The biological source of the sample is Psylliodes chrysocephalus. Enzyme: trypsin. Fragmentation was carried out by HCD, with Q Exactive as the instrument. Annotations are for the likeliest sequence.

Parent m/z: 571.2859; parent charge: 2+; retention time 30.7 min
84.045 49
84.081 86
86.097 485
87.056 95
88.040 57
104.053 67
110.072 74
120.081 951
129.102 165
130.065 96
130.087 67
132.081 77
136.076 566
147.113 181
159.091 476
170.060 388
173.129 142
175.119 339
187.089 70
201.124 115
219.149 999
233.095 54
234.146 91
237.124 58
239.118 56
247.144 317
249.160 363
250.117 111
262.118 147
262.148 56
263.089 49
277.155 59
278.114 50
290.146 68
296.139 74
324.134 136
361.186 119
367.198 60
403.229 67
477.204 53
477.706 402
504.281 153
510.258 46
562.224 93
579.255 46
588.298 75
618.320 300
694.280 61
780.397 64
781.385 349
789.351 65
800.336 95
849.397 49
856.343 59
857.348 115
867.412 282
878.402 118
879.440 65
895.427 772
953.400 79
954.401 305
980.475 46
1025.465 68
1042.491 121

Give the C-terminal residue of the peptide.
Arginine, symbol R.

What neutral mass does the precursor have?
Computed: 1140.557 Da. Method: (m/z − 1.00728) × 2.

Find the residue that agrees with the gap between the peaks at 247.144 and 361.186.
Gap: 114.042 | Match: asparagine (N) | Residue mass: 114.043

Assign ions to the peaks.
- y1, 175.12
- y2, 290.15
- y3, 403.23
- y4, 504.28
- y5, 618.32
- y6, 781.39
- y7, 895.43
- y8, 1042.49
- b2, 247.14
- b3, 361.19
- y7-NH3, 878.40
- y8-NH3, 1025.47
- a2, 219.15
- int. NY-CO, 250.12
- int. FN, 262.12
- int. NY, 278.11
- imm. L/I, 86.10
- imm. N, 87.06
- imm. D, 88.04
- imm. F, 120.08
- imm. Y, 136.08

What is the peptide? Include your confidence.
VFNYNTLDR
Probability correct: 99%

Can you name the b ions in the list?
b2 and b3.

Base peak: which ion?
At m/z 219.149 the ion is a2, which denotes the first 2 residues (VF), charge 1+, minus CO.

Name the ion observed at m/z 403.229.
m/z 403.229 is due to y3, that is, the last 3 residues (LDR), charge 1+.

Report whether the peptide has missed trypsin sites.
None.